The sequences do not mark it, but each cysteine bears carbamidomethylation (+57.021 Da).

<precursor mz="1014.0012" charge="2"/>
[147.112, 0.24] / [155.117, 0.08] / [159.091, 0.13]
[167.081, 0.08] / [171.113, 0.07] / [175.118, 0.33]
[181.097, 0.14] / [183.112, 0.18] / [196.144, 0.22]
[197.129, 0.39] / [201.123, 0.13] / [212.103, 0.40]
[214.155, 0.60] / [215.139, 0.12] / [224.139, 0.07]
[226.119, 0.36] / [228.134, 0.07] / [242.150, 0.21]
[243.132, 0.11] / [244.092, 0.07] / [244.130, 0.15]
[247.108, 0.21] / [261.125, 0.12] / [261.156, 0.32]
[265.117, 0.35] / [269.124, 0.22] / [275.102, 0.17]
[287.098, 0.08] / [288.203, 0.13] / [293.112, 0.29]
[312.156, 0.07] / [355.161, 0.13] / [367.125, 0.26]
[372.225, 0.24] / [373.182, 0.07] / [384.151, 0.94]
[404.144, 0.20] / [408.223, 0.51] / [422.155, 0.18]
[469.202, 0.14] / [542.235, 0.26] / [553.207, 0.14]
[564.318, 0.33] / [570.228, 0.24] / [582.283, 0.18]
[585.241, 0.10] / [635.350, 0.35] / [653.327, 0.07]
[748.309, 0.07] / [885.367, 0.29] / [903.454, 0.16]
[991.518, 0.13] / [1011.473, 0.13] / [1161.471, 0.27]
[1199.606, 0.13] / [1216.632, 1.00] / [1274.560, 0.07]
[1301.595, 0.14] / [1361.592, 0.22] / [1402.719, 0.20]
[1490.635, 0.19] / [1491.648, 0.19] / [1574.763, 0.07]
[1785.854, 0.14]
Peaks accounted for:
* 147.112 = y1 +K
* 261.156 = y2 +N
* 408.223 = y3 +F
* 564.318 = y5 +GV
* 635.350 = y6 +A
* 991.518 = y9 +ENI
* 1216.632 = y11 +PQ
* 1402.719 = y12 +W
* 1574.763 = y14 +GD
* 1785.854 = y16 +PN
* 242.150 = b2 +QL
* 244.130 = y2-NH3
* 1199.606 = y11-NH3
* 224.139 = b2-H2O
* 214.155 = a2
* 228.134 = internal AGV
* 269.124 = internal PNG
* 287.098 = internal NGD
* 355.161 = internal PQE
* 384.151 = internal PNGD
* 469.202 = internal PQEN
* 570.228 = internal PNGDW
* 653.327 = internal PQENIA
* 159.091 = W immonium
Peptide call: QLPNGDWPQENIAGVFNK
Confidence: 0.99
PTMs: none | Formula: C91H135N25O28 | Calculated monoisotopic mass: 2025.9908 Da | Explained intensity: 47% | Cleavages seen: 10 of 17 | Protein: Lanosterol synthase (LSS, P48449) | Protein's organism: Homo sapiens | Stretches of unproven order: Q1-L2, P3-N4, G5-D6, P8-Q9, E10-I12, G14-V15

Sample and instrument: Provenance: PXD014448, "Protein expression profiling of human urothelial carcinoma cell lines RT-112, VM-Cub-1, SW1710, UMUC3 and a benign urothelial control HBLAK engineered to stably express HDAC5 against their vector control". Sample: Homo sapiens. Conditions of this sample: strain: RT-112; material: cultured cells; genotype: HDAC5 overexpression (lentiviral); health: urothelial carcinoma; medium: DMEM GlutaMAX with 10% fetal calf serum. Digested with trypsin. MS2 spectra: HCD, acquired on Q Exactive.